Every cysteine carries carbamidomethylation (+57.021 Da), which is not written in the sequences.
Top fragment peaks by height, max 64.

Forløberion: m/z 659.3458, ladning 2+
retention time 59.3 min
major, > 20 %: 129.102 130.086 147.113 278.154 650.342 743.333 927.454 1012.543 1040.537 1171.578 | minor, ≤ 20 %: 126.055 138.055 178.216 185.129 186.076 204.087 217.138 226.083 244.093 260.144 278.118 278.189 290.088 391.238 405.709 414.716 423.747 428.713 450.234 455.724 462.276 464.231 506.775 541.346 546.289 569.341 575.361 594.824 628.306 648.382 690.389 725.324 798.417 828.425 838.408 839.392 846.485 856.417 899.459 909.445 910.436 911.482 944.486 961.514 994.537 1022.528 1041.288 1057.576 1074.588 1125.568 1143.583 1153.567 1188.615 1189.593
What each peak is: 147.11 = y1; 278.15 = y2; 391.24 = y3; 462.28 = y4; 575.36 = y5; 690.39 = y6; 846.49 = y7; 423.75 = y7++; 961.51 = y8; 594.82 = y10++; 244.09 = b2; 628.31 = b5; 743.33 = b6; 856.42 = b7; 428.71 = b7++; 927.45 = b8; 464.23 = b8++; 1040.54 = b9; 1171.58 = b10; 129.10 = y1-H2O; 130.09 = y1-NH3; 260.14 = y2-H2O; 944.49 = y8-NH3; 1057.58 = y9-NH3; 226.08 = b2-H2O; 725.32 = b6-H2O; 838.41 = b7-H2O; 839.39 = b7-NH3; 909.45 = b8-H2O; 910.44 = b8-NH3; 1022.53 = b9-H2O; 1153.57 = b10-H2O; 828.43 = a7; 899.46 = a8; 1012.54 = a9; 1143.58 = a10; 650.34 = parent-H2O++; 185.13 = internal-IA
Best candidate: ENLDRDIALMK [0.99]
Formula: C55H96N16O19S
Mass error: +0.9 ppm
Intensity explained: 88%
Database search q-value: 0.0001
Precursor neutral mass: 1316.677 Da
Order not fixed by the main ion series: none

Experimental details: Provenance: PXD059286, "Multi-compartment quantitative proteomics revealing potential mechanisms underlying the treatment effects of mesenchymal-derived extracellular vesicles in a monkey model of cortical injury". Species: Macaca mulatta. Experimental condition: material: depleted plasma; health: cortical injury of primary motor cortex; time: 14 days after injury (before second infusion). Enzyme used for proteolysis: trypsin. MS/MS on Orbitrap Fusion Lumos, fragmentation by HCD.